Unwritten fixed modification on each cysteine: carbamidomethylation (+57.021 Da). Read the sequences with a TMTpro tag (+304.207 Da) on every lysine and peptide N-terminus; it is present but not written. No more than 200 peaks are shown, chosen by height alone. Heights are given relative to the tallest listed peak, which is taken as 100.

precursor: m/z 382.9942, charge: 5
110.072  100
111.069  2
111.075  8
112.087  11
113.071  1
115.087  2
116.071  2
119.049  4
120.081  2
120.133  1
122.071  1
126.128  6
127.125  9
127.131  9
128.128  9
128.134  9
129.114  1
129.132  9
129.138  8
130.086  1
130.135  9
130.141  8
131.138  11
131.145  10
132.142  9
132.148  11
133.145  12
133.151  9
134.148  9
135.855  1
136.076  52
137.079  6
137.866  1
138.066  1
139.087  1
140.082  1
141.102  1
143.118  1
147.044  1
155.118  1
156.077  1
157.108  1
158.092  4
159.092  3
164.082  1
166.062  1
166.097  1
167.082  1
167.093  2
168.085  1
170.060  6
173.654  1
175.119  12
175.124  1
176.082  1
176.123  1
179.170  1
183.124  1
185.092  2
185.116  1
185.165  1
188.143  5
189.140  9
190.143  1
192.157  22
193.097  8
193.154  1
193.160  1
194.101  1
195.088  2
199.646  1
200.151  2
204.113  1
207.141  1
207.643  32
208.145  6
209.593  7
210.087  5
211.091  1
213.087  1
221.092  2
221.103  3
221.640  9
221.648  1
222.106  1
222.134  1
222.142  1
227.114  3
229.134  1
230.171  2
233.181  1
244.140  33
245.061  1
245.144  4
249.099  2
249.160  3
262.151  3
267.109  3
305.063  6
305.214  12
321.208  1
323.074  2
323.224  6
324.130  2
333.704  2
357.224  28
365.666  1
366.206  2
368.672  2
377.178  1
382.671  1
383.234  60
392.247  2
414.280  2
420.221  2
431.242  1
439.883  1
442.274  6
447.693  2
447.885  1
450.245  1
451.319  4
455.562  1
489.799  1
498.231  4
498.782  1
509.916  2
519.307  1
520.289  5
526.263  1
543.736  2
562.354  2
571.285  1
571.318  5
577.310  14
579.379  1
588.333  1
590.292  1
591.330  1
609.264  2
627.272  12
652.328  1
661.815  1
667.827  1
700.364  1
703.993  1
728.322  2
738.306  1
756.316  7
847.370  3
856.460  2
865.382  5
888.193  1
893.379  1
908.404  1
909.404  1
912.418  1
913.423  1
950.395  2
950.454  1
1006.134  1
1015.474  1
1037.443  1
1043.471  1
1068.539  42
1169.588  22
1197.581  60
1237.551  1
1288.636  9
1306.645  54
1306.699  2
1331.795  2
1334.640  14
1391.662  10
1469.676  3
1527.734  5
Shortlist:
  HEERPDEHGYIS[Dehydrated]R [probable]
PTMs: dehydration on S12 | Molecular formula: C76[13C]7H124N24[15N]2O26 | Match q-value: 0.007 | Taxon: Python bivittatus | Observed mass: 1909.935 Da
Fragment assignments:
175.119  y1
244.140  y2
357.224  y3
520.289  y4
577.310  y5
1469.676  y12
442.274  b1
221.640  b1++
571.318  b2
700.364  b3
856.460  b4
1068.539  b6
1197.581  b7
1334.640  b8
667.827  b8++
1391.662  b9
157.108  y1-H2O
158.092  y1-NH3
227.114  y2-NH3
661.815  y11-H2O++
420.221  b4-NH3++
526.263  b6-NH3++
590.292  b7-H2O++
414.280  a1
1169.588  a7
1306.645  a8
167.093  int HG-CO
185.092  int PD-CO
193.097  int GY-CO
195.088  int HG
213.087  int PD
221.092  int GY
249.099  int EH-H2O
267.109  int EH
324.130  int EHG
498.231  int ERPD
110.072  immonium H
112.087  immonium R-NH3
129.114  immonium R
136.076  immonium Y
305.214  whole tag
126.128  reporter ion
127.125  reporter ion
127.131  reporter ion
128.128  reporter ion
128.134  reporter ion
129.132  reporter ion
129.138  reporter ion
130.135  reporter ion
130.141  reporter ion
131.138  reporter ion
131.145  reporter ion
132.142  reporter ion
132.148  reporter ion
133.145  reporter ion
133.151  reporter ion
134.148  reporter ion
111.075  immonium H 13C
137.079  immonium Y 13C
176.123  y1 13C
194.101  int GY-CO 13C
245.144  y2 13C

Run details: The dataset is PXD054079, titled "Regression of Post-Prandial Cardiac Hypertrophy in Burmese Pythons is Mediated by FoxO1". The sample under study is from Python bivittatus. Experimental condition: material: heart ventricle tissue; mixed: pooled feeding timepoints (TMT multiplex). The protease here was trypsin. The data come from Q Exactive HF-X. Note that fragments of known charge are reported as if singly charged.